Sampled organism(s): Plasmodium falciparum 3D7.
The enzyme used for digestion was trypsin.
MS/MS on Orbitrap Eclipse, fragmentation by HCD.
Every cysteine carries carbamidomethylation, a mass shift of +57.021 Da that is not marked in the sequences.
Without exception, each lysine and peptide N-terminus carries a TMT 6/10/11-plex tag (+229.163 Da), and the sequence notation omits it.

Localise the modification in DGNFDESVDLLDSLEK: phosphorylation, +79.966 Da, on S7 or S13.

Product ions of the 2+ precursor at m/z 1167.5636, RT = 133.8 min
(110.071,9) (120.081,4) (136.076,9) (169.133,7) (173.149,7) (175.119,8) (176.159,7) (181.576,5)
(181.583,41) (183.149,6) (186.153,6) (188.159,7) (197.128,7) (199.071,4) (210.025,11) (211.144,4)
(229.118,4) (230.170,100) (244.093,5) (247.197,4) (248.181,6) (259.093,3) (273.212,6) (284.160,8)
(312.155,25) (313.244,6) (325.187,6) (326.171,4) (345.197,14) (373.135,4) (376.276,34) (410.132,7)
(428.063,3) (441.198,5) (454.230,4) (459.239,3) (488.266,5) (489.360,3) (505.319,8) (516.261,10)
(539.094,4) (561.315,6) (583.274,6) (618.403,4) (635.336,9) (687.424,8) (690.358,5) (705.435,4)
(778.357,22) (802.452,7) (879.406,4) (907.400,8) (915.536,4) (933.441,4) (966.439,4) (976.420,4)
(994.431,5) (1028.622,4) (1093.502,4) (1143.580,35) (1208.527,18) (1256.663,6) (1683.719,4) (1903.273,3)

The location is S13: DGNFDESVDLLDS[Phospho]LEK. A modification at S13 accounts for b7 at 994.431, b8 at 1093.502 and b9 at 1208.527, whereas one at S7 does not.

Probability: 99%
Peak labels: immonium F (120.081); whole tag (230.170); b1 (345.197); y1 (376.276); int. S[Phospho]LE (410.132); a3 (488.266); y2 (505.319); b3 (516.261); y3 (618.403); y4-H3PO4 (687.424); b5 (778.357); y5-H3PO4 (802.452); a6 (879.406); b6 (907.400); y6-H3PO4 (915.536); a7 (966.439); b7-H2O (976.420); b7 (994.431); y7-H3PO4 (1028.622); b8 (1093.502); b9 (1208.527)